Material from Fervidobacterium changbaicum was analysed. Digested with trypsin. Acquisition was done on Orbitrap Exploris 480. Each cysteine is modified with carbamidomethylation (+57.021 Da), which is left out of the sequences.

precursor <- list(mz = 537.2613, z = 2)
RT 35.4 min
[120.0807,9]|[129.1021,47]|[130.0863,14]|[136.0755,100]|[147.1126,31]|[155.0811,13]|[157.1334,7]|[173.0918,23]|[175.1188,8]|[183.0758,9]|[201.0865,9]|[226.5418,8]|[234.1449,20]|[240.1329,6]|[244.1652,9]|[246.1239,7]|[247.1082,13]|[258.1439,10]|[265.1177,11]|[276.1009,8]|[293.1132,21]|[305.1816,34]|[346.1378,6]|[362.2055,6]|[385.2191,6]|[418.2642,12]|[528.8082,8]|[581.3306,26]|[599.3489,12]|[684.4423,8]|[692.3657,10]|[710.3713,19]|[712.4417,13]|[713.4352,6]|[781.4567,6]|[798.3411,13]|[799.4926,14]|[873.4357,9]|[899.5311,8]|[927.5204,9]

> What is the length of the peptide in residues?
The peptide is 9 residues long.

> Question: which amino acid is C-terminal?
The residue is lysine (K).

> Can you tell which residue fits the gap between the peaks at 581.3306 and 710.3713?
The step is 129.0407; glutamate (E) has residue mass 129.0426 and matches it.

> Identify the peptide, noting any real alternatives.
1. EAYEYIASK [99%]

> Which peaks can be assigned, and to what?
136.08 Imm-Y; 129.10 y1-H2O+; 305.18 y3+; 147.11 y1+; 581.33 y5+; 173.09 a2+; 293.11 internal YE; 234.14 y2+; 710.37 y6+; 130.09 y1-NH3+; 418.26 y4+; 265.12 internal YE-CO; 692.37 y6-H2O+; 183.08 b2-H2O+; 873.44 y7+; 201.09 b2+; 346.14 b3-H2O+